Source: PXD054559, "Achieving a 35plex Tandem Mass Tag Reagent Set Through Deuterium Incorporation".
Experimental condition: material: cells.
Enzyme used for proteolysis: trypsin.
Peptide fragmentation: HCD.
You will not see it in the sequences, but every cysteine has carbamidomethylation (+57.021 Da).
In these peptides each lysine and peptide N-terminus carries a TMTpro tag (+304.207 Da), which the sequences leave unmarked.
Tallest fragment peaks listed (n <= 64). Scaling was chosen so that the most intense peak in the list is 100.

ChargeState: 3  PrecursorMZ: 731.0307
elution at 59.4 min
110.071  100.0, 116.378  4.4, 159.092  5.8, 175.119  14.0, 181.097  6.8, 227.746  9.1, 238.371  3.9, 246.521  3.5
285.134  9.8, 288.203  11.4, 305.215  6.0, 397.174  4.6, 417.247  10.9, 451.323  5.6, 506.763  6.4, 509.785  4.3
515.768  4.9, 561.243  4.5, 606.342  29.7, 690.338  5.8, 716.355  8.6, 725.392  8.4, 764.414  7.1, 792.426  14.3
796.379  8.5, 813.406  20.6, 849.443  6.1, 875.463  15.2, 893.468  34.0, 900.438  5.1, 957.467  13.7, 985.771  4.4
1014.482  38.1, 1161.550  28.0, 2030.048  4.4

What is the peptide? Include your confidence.
SVDWTHFGGSPPSDEIR
Confidence: 99%

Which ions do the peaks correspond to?
imm(H): 110.071
imm(W): 159.092
y1: 175.119
int(HF): 285.134
y2: 288.203
cleaved tag: 305.215
int(PPSD): 397.174
y3: 417.247
b6-H2O++: 506.763
b6++: 515.768
b3: 606.342
y6: 716.355
b4: 792.426
y7-NH3: 796.379
y7: 813.406
b5-H2O: 875.463
b5: 893.468
y8: 900.438
y9: 957.467
y10: 1014.482
y11: 1161.550

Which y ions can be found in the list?
y1, y2, y3, y6, y7, y8, y9, y10 and y11.

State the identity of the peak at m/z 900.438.
m/z 900.438 = y8; the last 8 residues (SPPSDEIR), charge 1+.

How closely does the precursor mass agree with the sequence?
The m/z calculates to 731.0295, so the error is +1.7 ppm.